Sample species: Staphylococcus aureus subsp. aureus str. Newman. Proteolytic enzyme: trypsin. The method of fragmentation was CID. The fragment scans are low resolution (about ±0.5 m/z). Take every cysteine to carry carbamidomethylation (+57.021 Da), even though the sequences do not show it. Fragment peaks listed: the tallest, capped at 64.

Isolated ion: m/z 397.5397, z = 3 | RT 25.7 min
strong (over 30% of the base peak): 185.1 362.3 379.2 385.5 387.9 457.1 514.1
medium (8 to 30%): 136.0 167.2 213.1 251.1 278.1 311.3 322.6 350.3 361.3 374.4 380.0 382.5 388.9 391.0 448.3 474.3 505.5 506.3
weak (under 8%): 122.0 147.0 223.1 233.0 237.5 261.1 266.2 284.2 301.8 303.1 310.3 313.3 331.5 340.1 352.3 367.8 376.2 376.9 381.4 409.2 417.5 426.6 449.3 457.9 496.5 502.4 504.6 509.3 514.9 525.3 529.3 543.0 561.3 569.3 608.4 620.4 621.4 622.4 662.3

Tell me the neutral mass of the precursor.
Subtract 1.00728 from the m/z and multiply the result by 3: 1189.597 Da.

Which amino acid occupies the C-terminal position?
Lysine, symbol K.

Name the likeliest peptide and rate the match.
{"YNDK(+8)TSYGVK(+8)": "99%"}

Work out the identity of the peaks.
immonium Y 136.0
b2 278.1
y3 311.3
b6-H2O++ 350.3
y7-H2O++ 391.0
y8-H2O++ 448.3
y8++ 457.1
y4 474.3
y9-H2O++ 505.5
y9++ 514.1
b4 529.3
y5 561.3
y6 662.3